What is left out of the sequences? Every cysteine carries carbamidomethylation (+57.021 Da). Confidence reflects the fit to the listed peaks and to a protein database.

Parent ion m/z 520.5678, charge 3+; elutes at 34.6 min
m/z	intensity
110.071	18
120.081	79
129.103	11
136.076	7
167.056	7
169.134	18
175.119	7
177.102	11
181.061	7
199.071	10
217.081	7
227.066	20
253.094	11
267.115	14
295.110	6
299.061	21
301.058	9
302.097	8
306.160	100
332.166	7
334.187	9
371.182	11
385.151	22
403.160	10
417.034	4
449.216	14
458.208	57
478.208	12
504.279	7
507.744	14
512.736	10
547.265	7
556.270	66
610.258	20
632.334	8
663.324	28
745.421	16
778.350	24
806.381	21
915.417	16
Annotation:
175.12  y1
306.16  y2
478.21  y4
663.32  y6
332.17  y6++
778.35  y7
915.42  y8
458.21  y8++
507.74  y9++
556.27  y10++
302.10  b3
547.27  y10-H2O++
227.07  b2-H2O
217.08  a2
253.09  int HD
334.19  int PVH
449.22  int PVHD
110.07  imm. H
120.08  imm. F
Top hit: EDGFPVHDGKGDMR (confidence 99%)
Monoisotopic mass: 1558.6834 Da
Bond coverage: 9 of 13
Source protein: Heme oxygenase 2 (HMOX2, P30519)
Measured neutral mass: 1558.682 Da
Order not shown by the fragments: E1-G3, G9-K10, G11-D12

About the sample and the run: The specimen is from Homo sapiens. The peptide ions were fragmented by HCD.